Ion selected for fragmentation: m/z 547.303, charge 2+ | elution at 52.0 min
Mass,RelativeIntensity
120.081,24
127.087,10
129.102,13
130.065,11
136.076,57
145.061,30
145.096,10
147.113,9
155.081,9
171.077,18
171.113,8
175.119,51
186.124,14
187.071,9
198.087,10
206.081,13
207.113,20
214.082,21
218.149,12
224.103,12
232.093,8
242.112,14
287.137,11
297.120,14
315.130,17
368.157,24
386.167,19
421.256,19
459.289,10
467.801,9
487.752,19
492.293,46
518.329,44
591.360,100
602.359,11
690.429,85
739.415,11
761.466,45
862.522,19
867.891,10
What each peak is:
175.119	y1 +R
421.256	y3 +FV
492.293	y4 +A
591.360	y5 +V
690.429	y6 +V
761.466	y7 +A
862.522	y8 +T
145.061	b2 +SG
232.093	b3 +S
214.082	b3-H2O
315.130	b4-H2O
386.167	b5-H2O
171.113	internal-AV
120.081	imm. F
Candidate sequences:
1) SGSTAVVAFVR 99%
Monoisotopic mass: 1092.5928 Da
Intensity explained: 55%
Order not fixed by the main ion series: S1-G2, F9-V10

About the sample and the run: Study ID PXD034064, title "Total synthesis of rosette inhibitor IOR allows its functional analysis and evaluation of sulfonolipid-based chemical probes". The proteins had been digested by trypsin.